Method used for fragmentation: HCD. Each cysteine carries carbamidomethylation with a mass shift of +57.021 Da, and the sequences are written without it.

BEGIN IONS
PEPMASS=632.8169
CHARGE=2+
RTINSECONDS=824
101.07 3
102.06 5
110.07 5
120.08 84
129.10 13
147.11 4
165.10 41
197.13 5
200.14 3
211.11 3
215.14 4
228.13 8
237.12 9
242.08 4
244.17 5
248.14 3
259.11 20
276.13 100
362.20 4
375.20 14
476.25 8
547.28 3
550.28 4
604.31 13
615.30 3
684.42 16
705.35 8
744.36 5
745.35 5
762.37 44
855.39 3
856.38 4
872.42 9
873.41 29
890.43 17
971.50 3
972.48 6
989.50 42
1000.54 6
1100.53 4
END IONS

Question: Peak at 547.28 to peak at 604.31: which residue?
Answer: Peak-to-peak difference 57.03; matches glycine (G), residue mass 57.02.

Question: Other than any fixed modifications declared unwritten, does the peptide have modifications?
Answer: None to report.

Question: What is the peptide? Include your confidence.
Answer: FQVQGTGANNTK
Assignment confidence: firm

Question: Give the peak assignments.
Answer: 147.11 is y1 +K, 362.20 is y3 +NT, 476.25 is y4 +N, 547.28 is y5 +A, 604.31 is y6 +G, 705.35 is y7 +T, 762.37 is y8 +G, 890.43 is y9 +Q, 989.50 is y10 +V, 276.13 is b2 +FQ, 375.20 is b3 +V, 129.10 is y1-18, 744.36 is y8-18, 745.35 is y8-17, 872.42 is y9-18, 873.41 is y9-17, 971.50 is y10-18, 972.48 is y10-17, 550.28 is y11-18^2, 259.11 is b2-17, 248.14 is a2, 200.14 is QV-28 internal, 228.13 is QV internal, 101.07 is Q immonium, 120.08 is F immonium

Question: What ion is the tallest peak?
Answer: For m/z 276.13, the assignment is b2: the first 2 residues (FQ), charge 1+.

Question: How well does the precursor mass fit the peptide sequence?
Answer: m/z calculated: 632.8177. Resulting error: -1.2 ppm.

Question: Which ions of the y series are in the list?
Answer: y1, y3, y4, y5, y6, y7, y8, y9 and y10.

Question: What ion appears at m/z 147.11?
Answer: The peak at m/z 147.11 is the ion y1, which here means the last residue (K), charge 1+.